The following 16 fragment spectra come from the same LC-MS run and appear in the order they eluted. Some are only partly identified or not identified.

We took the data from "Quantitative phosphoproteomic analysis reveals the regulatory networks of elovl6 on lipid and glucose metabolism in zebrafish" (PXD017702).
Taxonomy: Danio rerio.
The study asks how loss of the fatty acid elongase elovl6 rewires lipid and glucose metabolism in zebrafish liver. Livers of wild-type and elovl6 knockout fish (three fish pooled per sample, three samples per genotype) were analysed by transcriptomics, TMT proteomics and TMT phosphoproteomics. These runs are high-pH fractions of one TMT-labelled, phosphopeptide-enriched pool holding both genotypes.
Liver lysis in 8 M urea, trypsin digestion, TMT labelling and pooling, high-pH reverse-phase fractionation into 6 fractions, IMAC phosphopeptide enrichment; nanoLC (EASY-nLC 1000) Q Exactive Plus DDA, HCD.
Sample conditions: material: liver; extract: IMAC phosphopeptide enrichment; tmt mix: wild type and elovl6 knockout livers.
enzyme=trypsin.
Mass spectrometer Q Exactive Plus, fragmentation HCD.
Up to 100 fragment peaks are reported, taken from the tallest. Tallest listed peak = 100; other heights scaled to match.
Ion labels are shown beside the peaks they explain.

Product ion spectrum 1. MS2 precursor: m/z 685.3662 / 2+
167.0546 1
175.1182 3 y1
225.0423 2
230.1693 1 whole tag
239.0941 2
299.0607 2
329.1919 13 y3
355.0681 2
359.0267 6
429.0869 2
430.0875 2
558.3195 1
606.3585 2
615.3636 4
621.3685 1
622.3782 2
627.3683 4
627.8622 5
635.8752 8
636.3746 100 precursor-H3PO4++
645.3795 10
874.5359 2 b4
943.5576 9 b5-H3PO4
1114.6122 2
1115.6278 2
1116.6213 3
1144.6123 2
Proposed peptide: [TMT6plex]-AK[TMT6plex]SES[Phospho]PGR
Reliability: 0.90
Matched intensity: 66%

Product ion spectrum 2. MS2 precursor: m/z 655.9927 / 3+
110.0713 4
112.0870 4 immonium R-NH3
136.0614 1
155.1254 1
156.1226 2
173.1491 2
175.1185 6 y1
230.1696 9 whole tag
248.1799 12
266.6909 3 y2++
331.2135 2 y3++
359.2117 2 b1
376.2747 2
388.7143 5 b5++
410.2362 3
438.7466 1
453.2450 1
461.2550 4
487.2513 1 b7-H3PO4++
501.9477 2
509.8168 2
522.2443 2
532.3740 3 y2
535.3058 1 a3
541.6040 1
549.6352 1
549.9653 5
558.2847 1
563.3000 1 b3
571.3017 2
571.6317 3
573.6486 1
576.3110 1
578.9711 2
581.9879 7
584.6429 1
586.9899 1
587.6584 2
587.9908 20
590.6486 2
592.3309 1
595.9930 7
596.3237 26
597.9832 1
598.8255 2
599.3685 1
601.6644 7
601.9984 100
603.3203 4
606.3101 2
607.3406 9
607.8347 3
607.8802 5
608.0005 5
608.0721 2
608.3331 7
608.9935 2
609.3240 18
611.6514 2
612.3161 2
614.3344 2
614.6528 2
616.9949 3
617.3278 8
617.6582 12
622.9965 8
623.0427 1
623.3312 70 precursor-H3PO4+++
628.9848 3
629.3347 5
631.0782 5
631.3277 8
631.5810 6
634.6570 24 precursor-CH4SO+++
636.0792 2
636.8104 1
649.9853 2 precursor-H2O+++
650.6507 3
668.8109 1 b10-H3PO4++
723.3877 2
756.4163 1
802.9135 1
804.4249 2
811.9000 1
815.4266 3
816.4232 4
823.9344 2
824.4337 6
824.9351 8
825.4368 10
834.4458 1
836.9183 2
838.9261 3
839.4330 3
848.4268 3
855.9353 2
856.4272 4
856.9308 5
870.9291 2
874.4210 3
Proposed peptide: [TMT6plex]-EGFGRQS[Phospho]M[Oxidation]SEK[TMT6plex]R
Reliability: 0.85
Alternatives: [TMT6plex]-EGFGRQSM[Oxidation]S[Phospho]EK[TMT6plex]R (prob. 0.15)
Matched intensity: 24%

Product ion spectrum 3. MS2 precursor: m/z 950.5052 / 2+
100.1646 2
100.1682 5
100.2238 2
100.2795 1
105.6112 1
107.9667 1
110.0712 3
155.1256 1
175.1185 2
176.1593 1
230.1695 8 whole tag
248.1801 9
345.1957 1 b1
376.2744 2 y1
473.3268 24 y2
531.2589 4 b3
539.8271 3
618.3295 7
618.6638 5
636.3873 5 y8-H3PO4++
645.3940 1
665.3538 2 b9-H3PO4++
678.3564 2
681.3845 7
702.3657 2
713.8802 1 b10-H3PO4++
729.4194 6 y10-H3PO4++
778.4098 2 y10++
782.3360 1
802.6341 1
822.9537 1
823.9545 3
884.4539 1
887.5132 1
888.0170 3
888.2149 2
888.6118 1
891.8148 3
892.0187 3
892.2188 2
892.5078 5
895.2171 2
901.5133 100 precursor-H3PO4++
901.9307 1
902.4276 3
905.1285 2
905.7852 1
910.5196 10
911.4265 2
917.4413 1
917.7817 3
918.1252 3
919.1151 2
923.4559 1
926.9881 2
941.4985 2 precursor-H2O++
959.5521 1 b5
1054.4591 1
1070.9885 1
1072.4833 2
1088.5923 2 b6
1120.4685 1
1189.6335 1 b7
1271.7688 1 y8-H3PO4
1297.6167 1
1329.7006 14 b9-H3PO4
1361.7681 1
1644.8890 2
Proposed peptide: [TMT6plex]-DADK[TMT6plex]AETAS[Phospho]PK[TMT6plex]
Reliability: 0.98
Matched intensity: 58%

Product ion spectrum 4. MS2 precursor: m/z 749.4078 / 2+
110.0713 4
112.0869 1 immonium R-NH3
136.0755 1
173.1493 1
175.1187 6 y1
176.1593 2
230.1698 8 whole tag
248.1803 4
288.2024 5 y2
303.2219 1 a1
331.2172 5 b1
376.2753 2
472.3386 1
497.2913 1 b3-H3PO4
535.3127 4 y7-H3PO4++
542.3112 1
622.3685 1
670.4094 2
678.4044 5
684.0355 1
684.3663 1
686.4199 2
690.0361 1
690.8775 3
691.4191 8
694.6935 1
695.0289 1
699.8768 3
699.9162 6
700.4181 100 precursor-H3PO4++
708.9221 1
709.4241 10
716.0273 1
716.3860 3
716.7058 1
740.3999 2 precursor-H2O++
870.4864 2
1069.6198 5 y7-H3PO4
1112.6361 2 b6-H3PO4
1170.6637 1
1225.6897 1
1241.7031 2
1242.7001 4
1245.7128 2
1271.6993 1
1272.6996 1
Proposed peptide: [TMT6plex]-TPS[Phospho]K[TMT6plex]EELR
Reliability: 0.98
Matched intensity: 63%

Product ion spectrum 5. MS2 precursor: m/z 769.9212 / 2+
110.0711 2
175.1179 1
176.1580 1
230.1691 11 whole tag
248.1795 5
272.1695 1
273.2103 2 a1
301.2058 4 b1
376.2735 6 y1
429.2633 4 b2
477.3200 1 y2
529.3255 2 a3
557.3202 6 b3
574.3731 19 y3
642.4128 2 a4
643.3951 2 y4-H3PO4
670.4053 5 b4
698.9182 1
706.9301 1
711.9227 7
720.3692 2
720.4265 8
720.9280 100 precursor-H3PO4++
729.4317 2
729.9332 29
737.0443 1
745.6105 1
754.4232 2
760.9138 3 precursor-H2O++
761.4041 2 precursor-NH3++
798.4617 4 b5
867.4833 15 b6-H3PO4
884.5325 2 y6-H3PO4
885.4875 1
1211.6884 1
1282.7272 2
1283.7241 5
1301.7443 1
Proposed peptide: [TMT6plex]-AQQIQS[Phospho]PTK[TMT6plex]
Reliability: 0.99
Matched intensity: 71%

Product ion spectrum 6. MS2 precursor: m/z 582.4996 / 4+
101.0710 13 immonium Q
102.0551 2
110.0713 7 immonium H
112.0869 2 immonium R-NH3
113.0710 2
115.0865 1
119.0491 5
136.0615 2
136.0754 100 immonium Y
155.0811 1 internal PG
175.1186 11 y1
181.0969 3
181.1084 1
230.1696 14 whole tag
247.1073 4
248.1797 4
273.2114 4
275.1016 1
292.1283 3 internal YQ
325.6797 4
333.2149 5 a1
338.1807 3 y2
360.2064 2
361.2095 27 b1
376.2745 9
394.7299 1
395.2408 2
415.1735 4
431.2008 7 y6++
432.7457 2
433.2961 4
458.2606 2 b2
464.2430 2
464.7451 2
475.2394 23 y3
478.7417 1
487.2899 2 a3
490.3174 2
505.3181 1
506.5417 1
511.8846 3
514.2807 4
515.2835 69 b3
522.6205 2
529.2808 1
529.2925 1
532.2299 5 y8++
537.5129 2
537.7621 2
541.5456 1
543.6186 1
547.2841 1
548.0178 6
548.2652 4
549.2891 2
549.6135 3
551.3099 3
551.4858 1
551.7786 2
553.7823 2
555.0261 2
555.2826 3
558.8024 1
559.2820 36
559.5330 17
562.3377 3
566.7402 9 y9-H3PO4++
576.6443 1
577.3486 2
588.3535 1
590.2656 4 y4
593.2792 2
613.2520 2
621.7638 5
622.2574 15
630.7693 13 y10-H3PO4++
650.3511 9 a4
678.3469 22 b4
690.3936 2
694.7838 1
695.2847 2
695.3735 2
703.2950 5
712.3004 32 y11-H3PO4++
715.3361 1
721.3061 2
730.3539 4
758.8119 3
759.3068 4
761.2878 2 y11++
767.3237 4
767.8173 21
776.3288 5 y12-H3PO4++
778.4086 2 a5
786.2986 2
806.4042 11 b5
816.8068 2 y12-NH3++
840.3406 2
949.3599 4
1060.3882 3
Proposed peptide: [TMT6plex]-MPGYQYQS[Phospho]SDRDDHYR
Reliability: 0.95
Matched intensity: 60%

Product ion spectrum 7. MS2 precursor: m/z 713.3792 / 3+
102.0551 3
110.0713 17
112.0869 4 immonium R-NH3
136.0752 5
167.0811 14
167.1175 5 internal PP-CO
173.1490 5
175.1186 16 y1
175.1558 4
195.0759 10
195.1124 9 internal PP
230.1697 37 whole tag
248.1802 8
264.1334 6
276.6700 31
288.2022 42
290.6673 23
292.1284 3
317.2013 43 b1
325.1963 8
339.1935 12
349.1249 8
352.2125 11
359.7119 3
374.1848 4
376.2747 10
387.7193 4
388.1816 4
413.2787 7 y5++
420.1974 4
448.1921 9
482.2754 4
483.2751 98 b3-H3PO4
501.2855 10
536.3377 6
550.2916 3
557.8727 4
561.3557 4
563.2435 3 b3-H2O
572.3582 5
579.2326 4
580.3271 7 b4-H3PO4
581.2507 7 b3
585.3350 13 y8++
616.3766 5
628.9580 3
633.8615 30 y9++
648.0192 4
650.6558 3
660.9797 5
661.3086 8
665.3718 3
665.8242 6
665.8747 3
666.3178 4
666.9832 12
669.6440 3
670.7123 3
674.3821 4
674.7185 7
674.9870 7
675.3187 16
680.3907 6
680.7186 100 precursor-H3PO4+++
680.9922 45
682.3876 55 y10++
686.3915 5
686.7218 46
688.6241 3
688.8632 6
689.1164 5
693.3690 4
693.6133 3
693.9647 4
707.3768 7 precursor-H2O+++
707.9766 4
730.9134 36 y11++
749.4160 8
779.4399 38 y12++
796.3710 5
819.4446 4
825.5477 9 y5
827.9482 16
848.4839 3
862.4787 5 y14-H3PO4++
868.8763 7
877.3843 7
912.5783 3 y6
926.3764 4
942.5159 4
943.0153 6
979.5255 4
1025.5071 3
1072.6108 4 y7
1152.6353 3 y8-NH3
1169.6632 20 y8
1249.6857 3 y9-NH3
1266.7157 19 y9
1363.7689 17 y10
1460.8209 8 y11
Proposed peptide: [TMT6plex]-SPS[Phospho]PPPPPC[Carbamidomethyl]SPPVK[TMT6plex]R
Reliability: 0.98
Matched intensity: 51%

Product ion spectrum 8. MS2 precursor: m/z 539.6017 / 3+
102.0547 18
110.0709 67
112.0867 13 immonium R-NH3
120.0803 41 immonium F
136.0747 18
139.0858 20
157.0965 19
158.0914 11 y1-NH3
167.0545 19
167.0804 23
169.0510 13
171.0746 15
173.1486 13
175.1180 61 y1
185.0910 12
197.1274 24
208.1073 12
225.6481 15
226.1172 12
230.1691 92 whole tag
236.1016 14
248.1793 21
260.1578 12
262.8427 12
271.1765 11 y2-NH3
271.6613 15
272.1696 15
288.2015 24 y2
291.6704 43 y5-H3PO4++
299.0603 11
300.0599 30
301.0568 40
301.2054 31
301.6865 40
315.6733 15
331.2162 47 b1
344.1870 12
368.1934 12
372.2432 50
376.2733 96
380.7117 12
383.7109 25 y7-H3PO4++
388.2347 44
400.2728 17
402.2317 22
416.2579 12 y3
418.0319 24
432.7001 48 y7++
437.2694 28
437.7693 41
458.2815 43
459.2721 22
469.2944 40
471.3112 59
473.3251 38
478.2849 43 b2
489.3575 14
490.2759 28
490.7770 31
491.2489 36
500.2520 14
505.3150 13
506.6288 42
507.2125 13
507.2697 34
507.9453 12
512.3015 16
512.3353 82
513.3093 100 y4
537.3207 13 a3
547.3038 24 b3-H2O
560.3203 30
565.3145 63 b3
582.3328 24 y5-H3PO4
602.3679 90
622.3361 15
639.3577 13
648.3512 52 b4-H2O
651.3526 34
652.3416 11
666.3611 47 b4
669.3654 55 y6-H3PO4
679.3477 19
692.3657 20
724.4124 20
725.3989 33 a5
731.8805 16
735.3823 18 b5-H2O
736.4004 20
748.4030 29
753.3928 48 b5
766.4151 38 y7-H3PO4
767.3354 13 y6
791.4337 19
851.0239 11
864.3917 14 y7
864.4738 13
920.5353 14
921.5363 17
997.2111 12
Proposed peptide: [TMT6plex]-TFSTSPSS[Phospho]PQIR
Reliability: 0.98
Matched intensity: 35%

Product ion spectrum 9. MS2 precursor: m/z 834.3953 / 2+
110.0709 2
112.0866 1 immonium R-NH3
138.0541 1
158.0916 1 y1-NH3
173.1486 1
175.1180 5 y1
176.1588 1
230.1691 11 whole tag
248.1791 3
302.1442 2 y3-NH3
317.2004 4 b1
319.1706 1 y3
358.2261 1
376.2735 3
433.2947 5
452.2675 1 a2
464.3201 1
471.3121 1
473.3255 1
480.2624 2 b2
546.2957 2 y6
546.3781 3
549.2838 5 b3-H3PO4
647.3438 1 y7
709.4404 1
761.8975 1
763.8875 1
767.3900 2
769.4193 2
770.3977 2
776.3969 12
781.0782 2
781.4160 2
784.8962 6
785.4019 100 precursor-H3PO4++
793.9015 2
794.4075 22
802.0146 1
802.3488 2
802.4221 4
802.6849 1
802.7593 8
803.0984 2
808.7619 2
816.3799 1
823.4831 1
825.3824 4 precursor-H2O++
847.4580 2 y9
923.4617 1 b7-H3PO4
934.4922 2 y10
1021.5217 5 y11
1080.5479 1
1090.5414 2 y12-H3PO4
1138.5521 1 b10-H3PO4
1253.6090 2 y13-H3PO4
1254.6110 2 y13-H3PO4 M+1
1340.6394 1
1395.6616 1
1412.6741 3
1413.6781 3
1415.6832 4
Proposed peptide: [TMT6plex]-SYS[Phospho]SSSLTGGIGSR
Reliability: 0.99
Matched intensity: 58%

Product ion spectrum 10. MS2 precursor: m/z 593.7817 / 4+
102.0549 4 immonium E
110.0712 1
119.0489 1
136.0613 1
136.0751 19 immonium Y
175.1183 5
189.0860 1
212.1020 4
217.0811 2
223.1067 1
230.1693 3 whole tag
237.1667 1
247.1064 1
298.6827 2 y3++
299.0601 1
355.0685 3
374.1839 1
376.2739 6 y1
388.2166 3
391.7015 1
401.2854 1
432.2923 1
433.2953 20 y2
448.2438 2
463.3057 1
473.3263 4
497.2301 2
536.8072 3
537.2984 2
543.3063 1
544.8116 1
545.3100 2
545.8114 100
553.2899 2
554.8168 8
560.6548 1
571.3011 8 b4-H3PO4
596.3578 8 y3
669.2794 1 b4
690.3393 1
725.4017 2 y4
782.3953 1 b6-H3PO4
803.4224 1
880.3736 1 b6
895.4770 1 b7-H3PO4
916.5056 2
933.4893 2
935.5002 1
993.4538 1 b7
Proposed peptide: [TMT6plex]-GSS[Phospho]QPNLSTSYSEEYGK[TMT6plex]
Reliability: 0.60
Alternatives: [TMT6plex]-GS[Phospho]SQPNLSTSYSEEYGK[TMT6plex] (prob. 0.30)

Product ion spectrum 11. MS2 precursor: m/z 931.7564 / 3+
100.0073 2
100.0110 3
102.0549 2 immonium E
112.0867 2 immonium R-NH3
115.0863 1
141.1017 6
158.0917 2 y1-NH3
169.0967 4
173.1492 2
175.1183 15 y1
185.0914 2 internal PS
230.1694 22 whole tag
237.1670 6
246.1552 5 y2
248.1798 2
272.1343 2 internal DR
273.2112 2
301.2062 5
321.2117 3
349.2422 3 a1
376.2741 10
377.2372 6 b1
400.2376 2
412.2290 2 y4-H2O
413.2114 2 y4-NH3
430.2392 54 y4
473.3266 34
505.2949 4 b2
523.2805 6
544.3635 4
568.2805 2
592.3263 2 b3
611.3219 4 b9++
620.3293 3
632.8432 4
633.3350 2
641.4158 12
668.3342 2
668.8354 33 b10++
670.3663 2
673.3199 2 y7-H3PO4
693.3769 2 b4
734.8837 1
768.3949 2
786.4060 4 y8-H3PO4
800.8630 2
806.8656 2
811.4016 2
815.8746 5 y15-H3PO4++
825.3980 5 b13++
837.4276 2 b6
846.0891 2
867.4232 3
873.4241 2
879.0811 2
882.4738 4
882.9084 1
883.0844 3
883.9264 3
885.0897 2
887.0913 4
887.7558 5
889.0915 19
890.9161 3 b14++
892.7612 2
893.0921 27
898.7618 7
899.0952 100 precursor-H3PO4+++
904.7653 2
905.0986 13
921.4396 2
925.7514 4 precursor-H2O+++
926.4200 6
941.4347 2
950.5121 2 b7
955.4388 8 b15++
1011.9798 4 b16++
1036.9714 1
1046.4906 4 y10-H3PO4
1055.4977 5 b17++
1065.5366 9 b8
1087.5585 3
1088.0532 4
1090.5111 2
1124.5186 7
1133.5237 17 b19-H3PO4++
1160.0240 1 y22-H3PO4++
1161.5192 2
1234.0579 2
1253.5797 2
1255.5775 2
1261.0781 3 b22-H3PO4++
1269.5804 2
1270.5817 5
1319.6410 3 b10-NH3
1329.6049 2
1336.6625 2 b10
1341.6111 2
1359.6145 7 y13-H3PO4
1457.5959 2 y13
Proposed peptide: [TMT6plex]-FQSTGSLDRDPSEMELSSS[Phospho]PSAR
Reliability: 0.95
Matched intensity: 57%

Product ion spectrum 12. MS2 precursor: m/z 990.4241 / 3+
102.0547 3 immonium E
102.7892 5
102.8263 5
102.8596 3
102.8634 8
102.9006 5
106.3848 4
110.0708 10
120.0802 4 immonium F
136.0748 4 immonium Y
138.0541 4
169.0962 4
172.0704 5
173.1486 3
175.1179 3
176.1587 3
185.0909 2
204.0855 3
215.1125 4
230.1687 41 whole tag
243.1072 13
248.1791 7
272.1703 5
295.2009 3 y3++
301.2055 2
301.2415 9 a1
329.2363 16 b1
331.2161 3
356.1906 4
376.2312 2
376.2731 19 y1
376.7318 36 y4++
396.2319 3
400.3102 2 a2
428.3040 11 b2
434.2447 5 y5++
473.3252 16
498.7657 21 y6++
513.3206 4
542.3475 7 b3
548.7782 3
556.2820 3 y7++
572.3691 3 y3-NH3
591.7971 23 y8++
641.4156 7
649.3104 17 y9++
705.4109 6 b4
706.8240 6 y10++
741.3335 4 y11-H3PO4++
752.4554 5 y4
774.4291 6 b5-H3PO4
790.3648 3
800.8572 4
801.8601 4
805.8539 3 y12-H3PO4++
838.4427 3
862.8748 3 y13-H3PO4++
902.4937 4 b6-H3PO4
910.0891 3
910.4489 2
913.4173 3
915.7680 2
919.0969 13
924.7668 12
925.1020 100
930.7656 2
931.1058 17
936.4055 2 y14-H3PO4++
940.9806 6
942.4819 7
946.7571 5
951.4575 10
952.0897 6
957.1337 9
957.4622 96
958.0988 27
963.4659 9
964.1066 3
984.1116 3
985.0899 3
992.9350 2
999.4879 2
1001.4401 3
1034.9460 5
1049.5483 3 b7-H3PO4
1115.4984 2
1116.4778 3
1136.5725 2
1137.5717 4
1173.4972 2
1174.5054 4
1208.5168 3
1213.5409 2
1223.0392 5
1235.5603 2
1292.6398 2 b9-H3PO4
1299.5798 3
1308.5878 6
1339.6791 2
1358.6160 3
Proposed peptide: [TMT6plex]-VVNYS[Phospho]QFNES[Phospho]DDADEDYGRK[TMT6plex]
Reliability: 0.99
Matched intensity: 33%

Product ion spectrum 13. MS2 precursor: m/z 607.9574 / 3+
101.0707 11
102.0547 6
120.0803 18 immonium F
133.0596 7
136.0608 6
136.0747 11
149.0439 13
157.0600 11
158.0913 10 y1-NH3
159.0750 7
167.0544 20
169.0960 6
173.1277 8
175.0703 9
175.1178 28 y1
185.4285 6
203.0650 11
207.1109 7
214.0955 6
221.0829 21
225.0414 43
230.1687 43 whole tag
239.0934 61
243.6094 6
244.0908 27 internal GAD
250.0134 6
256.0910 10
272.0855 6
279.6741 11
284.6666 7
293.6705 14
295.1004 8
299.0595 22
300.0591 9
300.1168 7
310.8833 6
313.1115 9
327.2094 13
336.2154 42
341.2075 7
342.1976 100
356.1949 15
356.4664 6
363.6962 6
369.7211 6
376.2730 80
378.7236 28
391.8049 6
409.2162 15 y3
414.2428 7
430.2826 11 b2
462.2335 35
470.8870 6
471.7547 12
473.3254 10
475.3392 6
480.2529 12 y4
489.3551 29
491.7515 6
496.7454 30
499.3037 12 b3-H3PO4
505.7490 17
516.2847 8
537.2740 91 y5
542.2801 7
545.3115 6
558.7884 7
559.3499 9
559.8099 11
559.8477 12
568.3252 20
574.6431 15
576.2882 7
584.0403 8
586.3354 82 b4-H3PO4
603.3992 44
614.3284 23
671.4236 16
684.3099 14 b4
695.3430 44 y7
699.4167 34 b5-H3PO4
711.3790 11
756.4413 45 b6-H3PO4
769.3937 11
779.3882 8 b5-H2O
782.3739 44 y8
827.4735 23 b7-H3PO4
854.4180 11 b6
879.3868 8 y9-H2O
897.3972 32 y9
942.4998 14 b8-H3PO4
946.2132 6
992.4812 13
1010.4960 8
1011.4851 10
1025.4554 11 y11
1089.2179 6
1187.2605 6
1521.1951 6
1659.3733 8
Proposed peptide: [TMT6plex]-SIS[Phospho]SLGADSSAGASFR
Reliability: 0.90
Alternatives: [TMT6plex]-S[Phospho]ISSLGADSSAGASFR (prob. 0.05)
Matched intensity: 36%

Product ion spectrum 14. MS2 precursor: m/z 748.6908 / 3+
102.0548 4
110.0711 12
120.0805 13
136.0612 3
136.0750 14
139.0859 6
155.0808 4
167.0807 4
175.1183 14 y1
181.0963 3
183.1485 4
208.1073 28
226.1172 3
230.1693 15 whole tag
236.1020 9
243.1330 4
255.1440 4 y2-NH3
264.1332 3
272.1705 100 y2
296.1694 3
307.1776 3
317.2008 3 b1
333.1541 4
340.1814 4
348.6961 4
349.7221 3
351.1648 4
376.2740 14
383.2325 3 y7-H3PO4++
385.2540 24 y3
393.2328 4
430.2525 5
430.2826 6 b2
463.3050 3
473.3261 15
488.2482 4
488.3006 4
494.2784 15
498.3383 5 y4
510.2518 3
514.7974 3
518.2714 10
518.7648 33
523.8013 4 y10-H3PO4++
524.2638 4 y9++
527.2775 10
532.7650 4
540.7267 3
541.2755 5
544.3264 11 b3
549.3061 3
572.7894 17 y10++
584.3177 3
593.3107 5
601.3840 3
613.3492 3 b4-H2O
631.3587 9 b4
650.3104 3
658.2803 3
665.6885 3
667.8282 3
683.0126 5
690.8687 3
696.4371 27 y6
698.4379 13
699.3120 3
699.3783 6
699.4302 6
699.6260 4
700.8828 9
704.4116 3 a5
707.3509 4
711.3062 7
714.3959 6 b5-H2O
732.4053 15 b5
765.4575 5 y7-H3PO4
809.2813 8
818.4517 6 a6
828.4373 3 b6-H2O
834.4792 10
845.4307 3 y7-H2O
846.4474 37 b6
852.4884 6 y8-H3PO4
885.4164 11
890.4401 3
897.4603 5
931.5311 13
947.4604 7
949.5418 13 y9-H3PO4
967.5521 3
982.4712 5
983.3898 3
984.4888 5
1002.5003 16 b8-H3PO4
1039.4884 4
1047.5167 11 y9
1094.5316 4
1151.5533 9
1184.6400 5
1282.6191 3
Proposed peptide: [TMT6plex]-SLNSTNSS[Phospho]PPSS[Phospho]PTLIPR
Reliability: 0.90
Alternatives: [TMT6plex]-SLNSTNS[Phospho]SPPSS[Phospho]PTLIPR (prob. 0.10)
Matched intensity: 45%

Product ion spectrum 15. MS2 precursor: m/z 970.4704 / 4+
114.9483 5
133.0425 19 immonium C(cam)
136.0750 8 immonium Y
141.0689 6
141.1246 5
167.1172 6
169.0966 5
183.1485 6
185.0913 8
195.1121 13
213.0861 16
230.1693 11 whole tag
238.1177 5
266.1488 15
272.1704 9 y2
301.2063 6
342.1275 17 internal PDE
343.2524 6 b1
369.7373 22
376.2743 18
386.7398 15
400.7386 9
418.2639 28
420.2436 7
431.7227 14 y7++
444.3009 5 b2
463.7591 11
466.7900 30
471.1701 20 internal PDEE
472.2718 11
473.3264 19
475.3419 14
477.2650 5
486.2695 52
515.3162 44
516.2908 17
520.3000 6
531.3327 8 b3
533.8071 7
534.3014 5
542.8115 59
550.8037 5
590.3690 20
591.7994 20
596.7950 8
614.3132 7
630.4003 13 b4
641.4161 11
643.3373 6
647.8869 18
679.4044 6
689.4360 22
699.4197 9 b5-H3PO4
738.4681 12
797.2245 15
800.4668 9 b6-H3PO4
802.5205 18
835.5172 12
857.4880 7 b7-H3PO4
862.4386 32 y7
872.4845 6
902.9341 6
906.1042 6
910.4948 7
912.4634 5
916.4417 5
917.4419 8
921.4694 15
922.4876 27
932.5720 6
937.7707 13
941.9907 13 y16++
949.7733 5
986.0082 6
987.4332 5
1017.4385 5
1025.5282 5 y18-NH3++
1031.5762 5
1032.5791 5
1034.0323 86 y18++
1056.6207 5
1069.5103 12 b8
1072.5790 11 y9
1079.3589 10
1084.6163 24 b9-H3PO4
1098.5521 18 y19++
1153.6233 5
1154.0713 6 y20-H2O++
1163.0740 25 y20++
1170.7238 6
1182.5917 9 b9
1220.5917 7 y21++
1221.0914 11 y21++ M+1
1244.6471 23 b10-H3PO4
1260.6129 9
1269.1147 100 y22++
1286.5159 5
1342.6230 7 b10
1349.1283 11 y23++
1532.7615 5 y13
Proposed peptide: [TMT6plex]-ITSVS[Phospho]TGNLC[Carbamidomethyl]PDEEPSPPRPEAYPIPTQTYPR
Reliability: 0.80
Alternatives: [TMT6plex]-ITSVST[Phospho]GNLC[Carbamidomethyl]PDEEPSPPRPEAYPIPTQTYPR (prob. 0.20)

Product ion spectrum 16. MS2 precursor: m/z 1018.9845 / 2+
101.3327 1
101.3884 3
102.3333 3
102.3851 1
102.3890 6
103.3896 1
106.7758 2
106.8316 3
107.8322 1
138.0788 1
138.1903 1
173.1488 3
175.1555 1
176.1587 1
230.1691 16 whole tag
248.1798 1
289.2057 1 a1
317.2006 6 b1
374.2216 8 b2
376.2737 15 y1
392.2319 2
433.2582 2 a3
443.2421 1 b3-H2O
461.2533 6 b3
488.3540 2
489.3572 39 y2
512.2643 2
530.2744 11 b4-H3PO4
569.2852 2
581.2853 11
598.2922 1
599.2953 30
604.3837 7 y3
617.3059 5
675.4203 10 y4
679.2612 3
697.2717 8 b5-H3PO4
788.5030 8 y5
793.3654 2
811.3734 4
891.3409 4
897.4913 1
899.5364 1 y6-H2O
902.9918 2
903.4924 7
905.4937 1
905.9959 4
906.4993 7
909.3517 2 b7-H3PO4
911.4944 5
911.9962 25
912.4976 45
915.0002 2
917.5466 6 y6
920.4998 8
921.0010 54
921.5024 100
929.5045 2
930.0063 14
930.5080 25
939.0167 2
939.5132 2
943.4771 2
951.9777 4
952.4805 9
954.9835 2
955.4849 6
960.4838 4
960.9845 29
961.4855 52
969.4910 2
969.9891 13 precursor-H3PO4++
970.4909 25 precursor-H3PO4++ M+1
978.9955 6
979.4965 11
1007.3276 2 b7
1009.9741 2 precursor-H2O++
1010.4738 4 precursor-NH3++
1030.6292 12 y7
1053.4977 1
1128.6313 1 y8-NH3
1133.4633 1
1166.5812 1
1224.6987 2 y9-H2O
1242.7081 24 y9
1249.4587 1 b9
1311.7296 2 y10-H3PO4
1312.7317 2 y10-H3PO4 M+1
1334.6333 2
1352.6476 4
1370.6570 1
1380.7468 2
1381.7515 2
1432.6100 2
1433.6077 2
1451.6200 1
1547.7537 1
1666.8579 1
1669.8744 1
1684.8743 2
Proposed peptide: [TMT6plex]-SGSS[Phospho]S[Phospho]PDLEIADLK[TMT6plex]
Reliability: 0.98
Matched intensity: 30%